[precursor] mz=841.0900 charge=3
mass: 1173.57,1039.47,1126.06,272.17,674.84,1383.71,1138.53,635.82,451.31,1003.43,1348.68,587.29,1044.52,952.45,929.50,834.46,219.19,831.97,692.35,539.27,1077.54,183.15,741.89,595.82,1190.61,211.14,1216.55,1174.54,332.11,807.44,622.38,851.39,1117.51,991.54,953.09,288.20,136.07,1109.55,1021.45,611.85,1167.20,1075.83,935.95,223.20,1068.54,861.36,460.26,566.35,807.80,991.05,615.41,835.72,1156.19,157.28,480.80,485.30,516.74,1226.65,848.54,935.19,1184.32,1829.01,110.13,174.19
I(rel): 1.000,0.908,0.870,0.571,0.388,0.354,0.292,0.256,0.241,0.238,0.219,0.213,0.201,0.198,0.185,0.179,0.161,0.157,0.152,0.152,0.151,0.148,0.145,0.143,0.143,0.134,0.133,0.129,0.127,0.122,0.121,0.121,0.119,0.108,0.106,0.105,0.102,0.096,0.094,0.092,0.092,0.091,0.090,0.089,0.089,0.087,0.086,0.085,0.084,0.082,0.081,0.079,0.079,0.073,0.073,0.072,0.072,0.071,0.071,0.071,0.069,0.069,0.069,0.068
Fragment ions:
| m/z | ion |
|---|---|
| 288.20 | y2+ |
| 851.39 | y7+ |
| 952.45 | y8+ |
| 1039.47 | y9+ |
| 1138.53 | y10+ |
| 1348.68 | y12+ |
| 674.84 | y12++ |
| 622.38 | b3+ |
| 929.50 | b6+ |
| 1044.52 | b7+ |
| 1173.57 | b8+ |
| 1383.71 | b10+ |
| 1021.45 | y9-H2O+ |
| 332.11 | internal SDE |
| 136.07 | imm. Y |
Sequences that fit:
- [iTRAQ8plex]-GFLGYSDEPLVSTDFEGDLR	confident, 99%
Mods: an iTRAQ 8-plex tag on the N-terminus
Precursor error: +6.1 ppm
Explained intensity: 39%
Bonds covered: 9 of 19
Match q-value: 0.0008
Protein: Glyceraldehyde-3-phosphate dehydrogenase (GapC1, Q9M7R4)
Location: 311-330
Neutral mass: 2520.248 Da

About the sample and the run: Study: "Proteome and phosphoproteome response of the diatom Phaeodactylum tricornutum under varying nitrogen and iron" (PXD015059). Sample source (organism): Phaeodactylum tricornutum. The sample: material: cells. The peptides result from digestion with trypsin. The mass spectrometer used for acquisition was LTQ Orbitrap Velos.